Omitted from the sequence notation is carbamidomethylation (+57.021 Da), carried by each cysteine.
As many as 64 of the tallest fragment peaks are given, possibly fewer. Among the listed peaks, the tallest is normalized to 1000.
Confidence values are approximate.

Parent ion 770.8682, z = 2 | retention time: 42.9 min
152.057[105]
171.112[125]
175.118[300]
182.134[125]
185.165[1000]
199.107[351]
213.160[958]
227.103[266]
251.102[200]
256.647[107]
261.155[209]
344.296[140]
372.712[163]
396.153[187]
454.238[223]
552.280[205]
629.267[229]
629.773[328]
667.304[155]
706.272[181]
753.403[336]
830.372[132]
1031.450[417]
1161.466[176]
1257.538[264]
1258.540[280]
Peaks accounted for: 171.112 -> int. VA | 185.165 -> a2 | 199.107 -> int. PE-CO | 213.160 -> b2 | 227.103 -> int. PE | 261.155 -> y2 | 552.280 -> y4 | 629.267 -> y10++ | 629.773 -> y10++ 13C | 667.304 -> y5 | 706.272 -> int. PESNYD | 830.372 -> y6 | 1031.450 -> y8 | 1257.538 -> y10 | 1258.540 -> y10 13C
First choice: IVAPESNYDYQNK (near certain)
Mods: none
Chemical formula: C68H101N17O24
Mass error: +0.8 ppm
Cleavages seen: 7 of 12
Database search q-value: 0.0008
Species: Cupriavidus metallidurans
Neutral mass: 1539.722 Da
Residues the ladder does not order: I1-V2, P4-E5, S6-N7, Y10-Q11, N12-K13

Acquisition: The sample derives from Cupriavidus metallidurans CH34. Sample conditions: medium: Tris-buffered mineral salt medium with sodium gluconate. Cleaved with trypsin. The measurements used Orbitrap Exploris 480 as the mass spectrometer and HCD for fragmentation.